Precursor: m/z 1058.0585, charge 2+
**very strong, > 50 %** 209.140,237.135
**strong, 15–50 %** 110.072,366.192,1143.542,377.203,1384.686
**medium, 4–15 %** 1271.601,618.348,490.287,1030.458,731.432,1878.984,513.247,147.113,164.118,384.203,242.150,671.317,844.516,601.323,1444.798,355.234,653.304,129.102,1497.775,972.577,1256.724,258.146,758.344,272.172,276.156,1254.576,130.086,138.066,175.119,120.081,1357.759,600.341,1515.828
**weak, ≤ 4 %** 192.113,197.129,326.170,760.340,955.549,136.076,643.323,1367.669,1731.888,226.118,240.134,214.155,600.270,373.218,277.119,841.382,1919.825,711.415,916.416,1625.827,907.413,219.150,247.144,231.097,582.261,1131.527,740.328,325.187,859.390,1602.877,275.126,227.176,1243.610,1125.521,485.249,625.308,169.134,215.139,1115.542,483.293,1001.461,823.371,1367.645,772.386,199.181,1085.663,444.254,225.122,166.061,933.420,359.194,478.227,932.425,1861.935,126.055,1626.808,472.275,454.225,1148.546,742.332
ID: HVFESASTGNIQLLQITEK 0.99
Elemental formula: C93H151N25O31; Theoretical neutral mass: 2114.1008 Da; Bonds covered: 17 of 18; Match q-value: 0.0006; Measured neutral mass: 2114.102 Da
Identified fragments:
immonium H: 110.072
immonium F: 120.081
y1-H2O+: 129.102
y1-NH3+: 130.086
y1+: 147.113
int IT-H2O: 197.129
int LL-CO: 199.181
a2+: 209.140
int IQ-CO: 214.155
int IT: 215.139
int VF-CO: 219.150
int LL: 227.176
int TE: 231.097
b2+: 237.135
int IQ: 242.150
int VF: 247.144
y2-H2O+: 258.146
y2+: 276.156
int FE: 277.119
int IQL: 355.234
y3-H2O+: 359.194
b3-H2O+: 366.192
y3+: 377.203
b3+: 384.203
y4-H2O+: 472.275
int QLLQ: 483.293
a4+: 485.249
y4+: 490.287
b4+: 513.247
b5-H2O+: 582.261
b5+: 600.270
y5-NH3+: 601.323
y5+: 618.348
a6+: 643.323
b6-H2O+: 653.304
b6+: 671.317
y6+: 731.432
b7-H2O+: 740.328
b7+: 758.344
b8-H2O+: 841.382
y7+: 844.516
b8+: 859.390
b9+: 916.416
y8-NH3+: 955.549
y8+: 972.577
b10+: 1030.458
y9+: 1085.663
a11+: 1115.542
b11-H2O+: 1125.521
b11+: 1143.542
a12+: 1243.610
b12-NH3+: 1254.576
y11+: 1256.724
b12+: 1271.601
y12+: 1357.759
b13-NH3+: 1367.669
b13+: 1384.686
y13+: 1444.798
b14+: 1497.775
y14+: 1515.828
y15+: 1602.877
b15+: 1625.827
b15+ M+1: 1626.808
y16+: 1731.888
y17-NH3+: 1861.935
y17+: 1878.984

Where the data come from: The study covers Spodoptera frugiperda and Trichoplusia ni. Experimental condition: strain: Sf21; material: cells; extract: tryptic peptides, high pH reversed-phase prefractionated; method: MaxQuant Andromeda peak list, HCD FTMS. Digestion: trypsin. The software merged each recognised isotope cluster into one peak at charge 1.